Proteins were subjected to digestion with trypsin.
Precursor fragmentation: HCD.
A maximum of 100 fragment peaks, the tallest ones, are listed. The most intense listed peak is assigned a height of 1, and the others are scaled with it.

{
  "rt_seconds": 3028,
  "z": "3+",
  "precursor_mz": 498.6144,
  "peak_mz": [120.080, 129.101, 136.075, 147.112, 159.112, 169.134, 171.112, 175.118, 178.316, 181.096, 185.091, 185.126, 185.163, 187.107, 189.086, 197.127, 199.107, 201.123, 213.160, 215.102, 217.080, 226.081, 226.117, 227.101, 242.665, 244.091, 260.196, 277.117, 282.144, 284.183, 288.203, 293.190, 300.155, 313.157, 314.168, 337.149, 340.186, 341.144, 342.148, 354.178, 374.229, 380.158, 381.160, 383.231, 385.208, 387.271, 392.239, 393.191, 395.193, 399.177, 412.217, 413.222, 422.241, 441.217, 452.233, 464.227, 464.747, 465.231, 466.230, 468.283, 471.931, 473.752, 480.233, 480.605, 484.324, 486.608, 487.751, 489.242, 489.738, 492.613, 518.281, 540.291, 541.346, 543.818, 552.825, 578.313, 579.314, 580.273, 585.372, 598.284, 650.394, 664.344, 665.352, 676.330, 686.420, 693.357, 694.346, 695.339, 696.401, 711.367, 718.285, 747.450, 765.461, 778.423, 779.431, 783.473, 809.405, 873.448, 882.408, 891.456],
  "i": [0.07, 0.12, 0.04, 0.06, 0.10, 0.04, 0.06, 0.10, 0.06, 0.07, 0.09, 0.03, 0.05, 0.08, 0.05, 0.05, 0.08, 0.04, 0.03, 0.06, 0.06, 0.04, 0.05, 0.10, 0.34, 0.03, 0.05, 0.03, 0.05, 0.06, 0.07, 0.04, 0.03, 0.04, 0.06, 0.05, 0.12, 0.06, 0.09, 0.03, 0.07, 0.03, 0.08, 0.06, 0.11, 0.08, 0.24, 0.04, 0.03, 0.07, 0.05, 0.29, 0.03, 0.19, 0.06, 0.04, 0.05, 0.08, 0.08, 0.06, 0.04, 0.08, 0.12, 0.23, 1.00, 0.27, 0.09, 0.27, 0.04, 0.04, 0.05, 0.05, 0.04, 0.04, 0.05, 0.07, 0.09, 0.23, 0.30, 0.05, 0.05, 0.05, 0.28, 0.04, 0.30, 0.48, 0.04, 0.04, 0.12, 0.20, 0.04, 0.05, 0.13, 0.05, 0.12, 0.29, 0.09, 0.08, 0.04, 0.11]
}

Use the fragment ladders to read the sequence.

Precursor at m/z 498.6144 and 3+, hence neutral mass 1492.821 Da.

For the y series, read from the C-terminus and start from water plus a proton (19.018):
y1 175.118: +156.100 = R
y2 288.203: +113.085 = L/I
y3 387.271: +99.068 = V
y4 484.324: +97.053 = P
y5 585.372: +101.048 = T
y6 686.420: +101.048 = T
y7 783.473: +97.053 = P
Between the last y ion and the whole peptide (MH+): 710.36 = a gap, not read here

Take a proton (1.007) as the start and read the b series from the N-terminus:
b2 244.091: +243.084 = possibly D + Q, or E + N, or G + W (order not shown)
b? 598.284: +354.193 = a gap, not read here
b? 711.367: +113.083 = L/I

Sequence with mass gaps: [243.084][354.193]LPTTPVLR. L is written for L/I.

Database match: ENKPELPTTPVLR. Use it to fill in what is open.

EN accounts for the 243.084 gap (calc. 243.086).
KPE accounts for the 354.193 gap (calc. 354.190).
Its calculated mass is 1492.825 Da, and the precursor gives 1492.821.

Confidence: 0.99
Peak assignments:
| m/z | ion |
|---|---|
| 169.13 | internal-PV-CO |
| 171.11 | internal-PT-CO |
| 175.12 | y1 |
| 181.10 | internal-PT-H2O |
| 185.16 | internal-VL-CO |
| 197.13 | internal-PV |
| 199.11 | internal-PT |
| 213.16 | internal-VL |
| 226.08 | b2-H2O |
| 226.12 | b4-H2O++ |
| 227.10 | internal-PE |
| 242.67 | y4++ |
| 244.09 | b2 |
| 282.14 | internal-PTT-H2O |
| 284.18 | y5-H2O++ |
| 288.20 | y2 |
| 293.19 | y5++ |
| 300.16 | internal-PTT |
| 340.19 | internal-PEL |
| 354.18 | b3-H2O |
| 383.23 | y7-H2O++ |
| 387.27 | y3 |
| 392.24 | y7++ |
| 468.28 | internal-KPEL |
| 484.32 | y4 |
| 492.61 | p-H2O+++ |
| 552.83 | y10-H2O++ |
| 580.27 | b5-H2O |
| 585.37 | y5 |
| 598.28 | b5 |
| 686.42 | y6 |
| 693.36 | b6-H2O |
| 694.35 | b6-NH3 |
| 711.37 | b6 |
| 765.46 | y7-H2O |
| 783.47 | y7 |
| 891.46 | b8-H2O |